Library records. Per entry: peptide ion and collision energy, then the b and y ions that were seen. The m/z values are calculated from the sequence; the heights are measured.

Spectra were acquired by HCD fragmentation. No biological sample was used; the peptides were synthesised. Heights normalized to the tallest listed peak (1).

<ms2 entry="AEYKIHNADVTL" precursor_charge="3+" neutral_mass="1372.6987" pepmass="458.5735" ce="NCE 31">
<masses>521.751 132.102 201.087 428.719 1042.495 233.150 742.388 464.238 371.698 587.317 927.468</masses>
<heights>1.00 0.70 0.39 0.15 0.14 0.13 0.13 0.10 0.05 0.04 0.04</heights>
<label>"b9^2" "y1" "b2" "b7^2" "b9" "y2" "b6" "b8^2" "b6^2" "y10^2" "b8"</label>
</ms2>

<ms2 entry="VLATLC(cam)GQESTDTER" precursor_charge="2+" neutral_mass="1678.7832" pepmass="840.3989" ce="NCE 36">
<masses>1182.469 1022.439 213.160 405.209 708.316 1295.553 175.119 837.358 1396.601 1467.638 284.197 965.417 385.245 520.236 621.284 304.162</masses>
<heights>1.00 0.94 0.78 0.53 0.44 0.35 0.31 0.29 0.24 0.23 0.20 0.13 0.11 0.11 0.09 0.07</heights>
<label>"y10" "y9" "b2" "y3" "y6" "y11" "y1" "y7" "y12" "y13" "b3" "y8" "b4" "y4" "y5" "y2"</label>
</ms2>

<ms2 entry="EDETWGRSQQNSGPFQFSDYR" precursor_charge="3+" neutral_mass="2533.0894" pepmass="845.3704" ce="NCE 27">
<masses>338.182 687.310 937.432 1059.489 1030.472 1116.511 815.368 530.248 1080.996 1203.543 540.241 962.437 245.077 1089.460 1145.517 1475.615 1317.586 558.759 374.119 1217.518 475.167 175.119 1418.593 874.369 453.209 1331.561 709.800 908.922 1203.031 666.284 602.275 1445.644 961.401 609.263 723.326 738.311 830.871 924.401 661.246 1660.735 344.158</masses>
<heights>1.00 0.83 0.71 0.70 0.69 0.57 0.49 0.44 0.40 0.37 0.36 0.27 0.22 0.20 0.20 0.20 0.19 0.18 0.18 0.17 0.11 0.11 0.11 0.11 0.10 0.10 0.09 0.07 0.06 0.06 0.06 0.05 0.05 0.04 0.04 0.03 0.03 0.03 0.02 0.02 0.02</heights>
<label>"y2" "y5" "y16^2" "y8" "y17^2" "y9" "y6" "y8^2" "y18^2" "y10" "y4" "y7" "b2" "b9" "y19^2" "b13" "y11" "y9^2" "b3" "b10" "b4" "y1" "b12" "b7" "y3" "b11" "b12^2" "y15^2" "y20^2" "b11^2" "y10^2" "y12" "b8" "b10^2" "y12^2" "b13^2" "y14^2" "b16^2" "b5" "y14" "y5^2"</label>
</ms2>